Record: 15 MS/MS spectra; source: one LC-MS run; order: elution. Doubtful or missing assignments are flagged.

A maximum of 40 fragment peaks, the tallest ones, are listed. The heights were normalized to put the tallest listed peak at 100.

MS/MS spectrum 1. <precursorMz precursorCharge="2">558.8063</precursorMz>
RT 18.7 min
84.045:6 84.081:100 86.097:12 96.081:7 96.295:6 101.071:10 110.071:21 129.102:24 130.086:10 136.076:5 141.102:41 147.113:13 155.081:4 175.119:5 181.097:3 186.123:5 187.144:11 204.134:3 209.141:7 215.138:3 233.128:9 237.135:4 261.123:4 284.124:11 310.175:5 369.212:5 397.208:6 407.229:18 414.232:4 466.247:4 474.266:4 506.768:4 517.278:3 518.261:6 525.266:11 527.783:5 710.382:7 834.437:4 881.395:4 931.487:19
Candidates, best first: unassigned

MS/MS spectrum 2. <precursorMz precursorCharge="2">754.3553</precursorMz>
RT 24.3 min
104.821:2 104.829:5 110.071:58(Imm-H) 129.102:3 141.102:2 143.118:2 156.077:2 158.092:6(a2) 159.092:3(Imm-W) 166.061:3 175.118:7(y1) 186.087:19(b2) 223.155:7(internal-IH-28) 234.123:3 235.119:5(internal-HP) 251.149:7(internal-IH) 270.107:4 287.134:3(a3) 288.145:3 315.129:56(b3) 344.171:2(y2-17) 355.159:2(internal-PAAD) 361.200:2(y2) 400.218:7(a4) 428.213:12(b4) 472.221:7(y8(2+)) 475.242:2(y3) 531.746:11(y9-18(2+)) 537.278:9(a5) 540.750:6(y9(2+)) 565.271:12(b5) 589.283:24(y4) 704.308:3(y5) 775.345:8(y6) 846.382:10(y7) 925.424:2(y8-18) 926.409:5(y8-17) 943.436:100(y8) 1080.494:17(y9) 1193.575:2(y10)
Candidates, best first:
1. [Carbamidomethyl]-AGEIHPAADNNWR - favoured

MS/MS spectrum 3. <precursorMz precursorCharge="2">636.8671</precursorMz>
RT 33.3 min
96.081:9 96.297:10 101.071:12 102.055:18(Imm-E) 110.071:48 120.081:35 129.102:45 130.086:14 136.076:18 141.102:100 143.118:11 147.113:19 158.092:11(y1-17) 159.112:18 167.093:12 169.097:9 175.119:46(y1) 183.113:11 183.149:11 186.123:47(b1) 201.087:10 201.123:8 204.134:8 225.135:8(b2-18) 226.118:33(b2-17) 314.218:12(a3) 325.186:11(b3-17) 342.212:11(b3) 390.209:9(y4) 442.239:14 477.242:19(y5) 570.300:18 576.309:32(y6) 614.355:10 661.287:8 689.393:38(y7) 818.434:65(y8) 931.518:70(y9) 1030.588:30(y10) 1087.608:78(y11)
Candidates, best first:
1. [Carbamidomethyl]-KGVIEIVSGASR - probable
Modifications: carbamidomethylation on the N-terminus
Theoretical neutral mass: 1271.7197 Da
Mass error: -0.1 ppm
Share of listed intensity explained: 54%
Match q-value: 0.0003
Source protein: LexA repressor (lexA, P0A7C4)
Order not fixed by the main ion series: G9-S11

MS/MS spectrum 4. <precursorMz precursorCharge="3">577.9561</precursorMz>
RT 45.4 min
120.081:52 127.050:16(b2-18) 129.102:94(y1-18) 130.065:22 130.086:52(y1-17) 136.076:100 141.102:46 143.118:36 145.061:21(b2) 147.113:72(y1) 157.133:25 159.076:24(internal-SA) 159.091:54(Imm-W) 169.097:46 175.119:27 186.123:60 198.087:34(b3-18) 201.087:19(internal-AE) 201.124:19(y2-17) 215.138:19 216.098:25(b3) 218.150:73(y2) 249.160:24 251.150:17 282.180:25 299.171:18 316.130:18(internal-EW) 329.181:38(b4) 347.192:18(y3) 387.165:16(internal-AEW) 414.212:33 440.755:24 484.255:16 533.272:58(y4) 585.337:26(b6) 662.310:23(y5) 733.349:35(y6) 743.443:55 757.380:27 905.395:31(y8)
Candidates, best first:
1. GSALK[Carbamidomethyl]ALEGDAEWEAK - favoured

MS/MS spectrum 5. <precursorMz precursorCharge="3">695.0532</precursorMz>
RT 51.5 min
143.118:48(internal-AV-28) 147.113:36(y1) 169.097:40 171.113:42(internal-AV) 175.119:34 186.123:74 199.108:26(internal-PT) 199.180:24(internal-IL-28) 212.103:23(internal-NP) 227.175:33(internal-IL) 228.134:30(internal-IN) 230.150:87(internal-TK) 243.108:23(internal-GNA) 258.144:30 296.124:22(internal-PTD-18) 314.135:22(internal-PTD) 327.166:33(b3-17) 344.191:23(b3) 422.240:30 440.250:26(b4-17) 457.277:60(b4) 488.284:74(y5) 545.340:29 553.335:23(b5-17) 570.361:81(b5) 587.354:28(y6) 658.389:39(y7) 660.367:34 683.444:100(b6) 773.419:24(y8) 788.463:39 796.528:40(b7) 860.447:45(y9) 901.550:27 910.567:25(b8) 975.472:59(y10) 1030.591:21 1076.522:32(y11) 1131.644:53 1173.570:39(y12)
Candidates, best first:
1. [Carbamidomethyl]-GTKILLINPTDSDAVGNAVK - favoured

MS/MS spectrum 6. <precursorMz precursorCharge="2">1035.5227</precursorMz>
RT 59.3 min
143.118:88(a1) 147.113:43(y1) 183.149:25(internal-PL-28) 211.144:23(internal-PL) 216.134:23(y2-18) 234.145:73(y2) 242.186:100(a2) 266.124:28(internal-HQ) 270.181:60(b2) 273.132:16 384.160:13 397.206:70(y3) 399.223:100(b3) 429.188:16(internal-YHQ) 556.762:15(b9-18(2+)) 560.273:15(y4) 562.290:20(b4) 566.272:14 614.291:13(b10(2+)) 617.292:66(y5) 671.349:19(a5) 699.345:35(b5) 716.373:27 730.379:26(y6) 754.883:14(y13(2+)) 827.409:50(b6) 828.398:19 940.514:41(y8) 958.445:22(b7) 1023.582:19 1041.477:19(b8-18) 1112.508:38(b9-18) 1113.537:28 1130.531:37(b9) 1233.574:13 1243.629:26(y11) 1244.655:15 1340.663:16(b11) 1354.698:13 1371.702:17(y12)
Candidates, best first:
1. [Carbamidomethyl]-LVEYHQMTAPLIGYYSK - favoured

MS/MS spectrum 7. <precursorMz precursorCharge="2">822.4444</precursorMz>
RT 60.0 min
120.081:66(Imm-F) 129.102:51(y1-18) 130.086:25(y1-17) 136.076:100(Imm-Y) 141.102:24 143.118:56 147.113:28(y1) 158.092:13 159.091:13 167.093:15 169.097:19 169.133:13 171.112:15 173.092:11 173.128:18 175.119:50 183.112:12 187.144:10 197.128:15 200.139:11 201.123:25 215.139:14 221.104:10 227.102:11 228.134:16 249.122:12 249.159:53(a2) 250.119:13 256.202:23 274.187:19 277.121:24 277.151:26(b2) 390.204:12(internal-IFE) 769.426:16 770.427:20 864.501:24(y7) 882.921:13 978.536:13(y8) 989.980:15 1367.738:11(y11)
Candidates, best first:
1. YIFELNPDH[Carbamidomethyl]VLVK - outside chance

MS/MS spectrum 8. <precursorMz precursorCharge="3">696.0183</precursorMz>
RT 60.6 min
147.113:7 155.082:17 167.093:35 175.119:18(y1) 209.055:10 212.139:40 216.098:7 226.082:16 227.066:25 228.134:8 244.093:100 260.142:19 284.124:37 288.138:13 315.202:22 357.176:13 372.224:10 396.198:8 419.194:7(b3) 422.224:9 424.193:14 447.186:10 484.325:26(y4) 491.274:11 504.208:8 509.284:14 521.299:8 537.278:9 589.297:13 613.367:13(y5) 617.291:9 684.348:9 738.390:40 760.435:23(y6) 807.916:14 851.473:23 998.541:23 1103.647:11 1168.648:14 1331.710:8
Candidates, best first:
1. [Carbamidomethyl]-FDVHTNAEQNLFEPIVR - outside chance

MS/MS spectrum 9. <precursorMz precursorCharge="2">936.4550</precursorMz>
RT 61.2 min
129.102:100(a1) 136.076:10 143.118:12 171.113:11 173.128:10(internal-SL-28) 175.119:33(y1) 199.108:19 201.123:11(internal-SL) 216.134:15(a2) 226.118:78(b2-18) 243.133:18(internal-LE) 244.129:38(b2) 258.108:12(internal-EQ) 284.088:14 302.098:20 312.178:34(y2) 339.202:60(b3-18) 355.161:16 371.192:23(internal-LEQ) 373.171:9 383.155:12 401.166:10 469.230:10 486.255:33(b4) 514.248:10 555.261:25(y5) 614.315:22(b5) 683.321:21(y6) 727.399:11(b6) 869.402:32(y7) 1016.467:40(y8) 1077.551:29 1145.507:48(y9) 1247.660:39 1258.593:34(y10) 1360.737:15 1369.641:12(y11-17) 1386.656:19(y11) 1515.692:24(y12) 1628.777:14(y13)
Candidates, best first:
1. [Carbamidomethyl]-VSLEQIEFWQGGEHR - favoured

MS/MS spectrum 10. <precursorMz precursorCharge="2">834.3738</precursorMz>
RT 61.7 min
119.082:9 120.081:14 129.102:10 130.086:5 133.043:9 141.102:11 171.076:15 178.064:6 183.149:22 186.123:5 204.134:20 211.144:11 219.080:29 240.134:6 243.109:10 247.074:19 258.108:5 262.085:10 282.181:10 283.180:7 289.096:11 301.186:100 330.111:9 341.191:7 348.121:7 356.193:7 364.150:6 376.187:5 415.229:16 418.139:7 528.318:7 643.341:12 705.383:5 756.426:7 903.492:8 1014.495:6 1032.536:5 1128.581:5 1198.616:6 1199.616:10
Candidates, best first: no confident match

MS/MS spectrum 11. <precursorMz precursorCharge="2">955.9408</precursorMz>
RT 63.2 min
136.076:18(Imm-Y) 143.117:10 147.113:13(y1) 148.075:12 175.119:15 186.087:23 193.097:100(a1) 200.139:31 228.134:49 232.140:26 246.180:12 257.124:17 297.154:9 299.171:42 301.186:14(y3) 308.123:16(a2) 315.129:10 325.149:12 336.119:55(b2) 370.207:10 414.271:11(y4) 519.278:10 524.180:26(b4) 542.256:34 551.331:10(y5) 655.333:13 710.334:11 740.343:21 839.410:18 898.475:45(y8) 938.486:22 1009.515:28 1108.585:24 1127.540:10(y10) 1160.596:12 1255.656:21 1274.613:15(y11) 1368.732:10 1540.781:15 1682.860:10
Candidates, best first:
1. [Carbamidomethyl]-YDMGLFNDPYSHLGPK - favoured
2. YD[Carbamidomethyl]MGLFNDPYSHLGPK - outside chance
Positional isomers that this scan does not fully resolve.

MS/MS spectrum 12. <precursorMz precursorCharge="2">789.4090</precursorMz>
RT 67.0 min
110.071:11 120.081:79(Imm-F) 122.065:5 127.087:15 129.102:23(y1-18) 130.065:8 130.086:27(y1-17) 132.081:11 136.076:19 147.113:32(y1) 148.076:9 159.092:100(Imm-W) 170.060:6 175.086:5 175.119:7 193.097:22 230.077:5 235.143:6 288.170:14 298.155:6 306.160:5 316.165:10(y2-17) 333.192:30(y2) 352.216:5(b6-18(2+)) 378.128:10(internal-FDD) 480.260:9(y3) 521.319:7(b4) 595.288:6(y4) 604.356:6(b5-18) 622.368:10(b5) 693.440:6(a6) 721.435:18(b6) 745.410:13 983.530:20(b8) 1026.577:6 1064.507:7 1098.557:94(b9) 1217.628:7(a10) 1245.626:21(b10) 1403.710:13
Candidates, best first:
1. [Carbamidomethyl]-RPPITVFDDFWK - favoured

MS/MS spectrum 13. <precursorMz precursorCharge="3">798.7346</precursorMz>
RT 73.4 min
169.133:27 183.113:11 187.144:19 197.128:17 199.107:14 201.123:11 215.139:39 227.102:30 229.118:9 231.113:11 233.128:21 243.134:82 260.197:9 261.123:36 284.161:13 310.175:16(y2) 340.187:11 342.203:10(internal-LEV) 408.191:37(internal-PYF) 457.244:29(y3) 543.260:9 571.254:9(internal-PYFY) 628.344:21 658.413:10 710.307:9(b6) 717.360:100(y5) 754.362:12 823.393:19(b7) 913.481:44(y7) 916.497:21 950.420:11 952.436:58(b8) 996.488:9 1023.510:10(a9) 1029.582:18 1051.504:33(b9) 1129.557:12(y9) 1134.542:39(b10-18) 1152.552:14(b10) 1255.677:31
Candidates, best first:
1. [Carbamidomethyl]-AIDDHTLEVTLSEPVPYFYK - uncertain
2. AIDDH[Carbamidomethyl]TLEVTLSEPVPYFYK - outside chance
Positional isomers that this scan does not fully resolve.

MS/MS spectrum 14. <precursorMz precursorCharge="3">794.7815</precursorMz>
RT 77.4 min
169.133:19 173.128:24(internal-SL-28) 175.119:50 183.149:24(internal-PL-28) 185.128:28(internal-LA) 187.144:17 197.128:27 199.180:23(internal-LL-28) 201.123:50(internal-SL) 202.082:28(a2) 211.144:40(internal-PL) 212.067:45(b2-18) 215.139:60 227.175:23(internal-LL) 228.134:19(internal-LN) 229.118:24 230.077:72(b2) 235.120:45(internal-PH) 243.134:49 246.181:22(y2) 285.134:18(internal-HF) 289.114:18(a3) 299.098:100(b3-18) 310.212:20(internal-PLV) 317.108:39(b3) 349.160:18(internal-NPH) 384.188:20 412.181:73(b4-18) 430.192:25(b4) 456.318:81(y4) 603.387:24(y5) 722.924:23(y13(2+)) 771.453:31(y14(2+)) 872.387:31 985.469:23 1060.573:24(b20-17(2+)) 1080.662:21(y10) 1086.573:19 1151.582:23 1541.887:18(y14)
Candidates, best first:
1. [Carbamidomethyl]-DGSLLALNPHNLGGLLHFPLVK - outside chance

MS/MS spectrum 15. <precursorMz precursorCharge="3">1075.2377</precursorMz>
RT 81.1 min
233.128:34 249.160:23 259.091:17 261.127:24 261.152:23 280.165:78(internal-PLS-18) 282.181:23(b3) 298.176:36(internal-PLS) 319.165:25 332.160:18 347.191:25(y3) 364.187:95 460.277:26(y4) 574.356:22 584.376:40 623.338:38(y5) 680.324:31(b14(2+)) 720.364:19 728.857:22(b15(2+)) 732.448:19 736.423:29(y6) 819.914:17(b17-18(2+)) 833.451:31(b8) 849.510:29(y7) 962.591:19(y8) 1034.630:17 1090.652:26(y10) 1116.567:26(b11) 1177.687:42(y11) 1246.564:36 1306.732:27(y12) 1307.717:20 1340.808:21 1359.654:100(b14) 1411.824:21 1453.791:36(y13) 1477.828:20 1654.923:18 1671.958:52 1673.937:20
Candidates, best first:
1. IPAIVDHSPADGGEPLSLFESGAILLYLAEK at M+1 - secure
Modifications: none
Theoretical neutral mass: 3221.6860 Da
Share of listed intensity explained: 53%
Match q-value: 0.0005
Source protein: Disulfide-bond oxidoreductase YfcG (yfcG, P77526)
Order not fixed by the main ion series: I1-A3, I4-S8, P9-D11, G12-E14, L16-L18, G22-A23, A29-K31

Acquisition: The specimen is from Escherichia coli. Protein digestion was performed with trypsin. Setup: Q Exactive, HCD.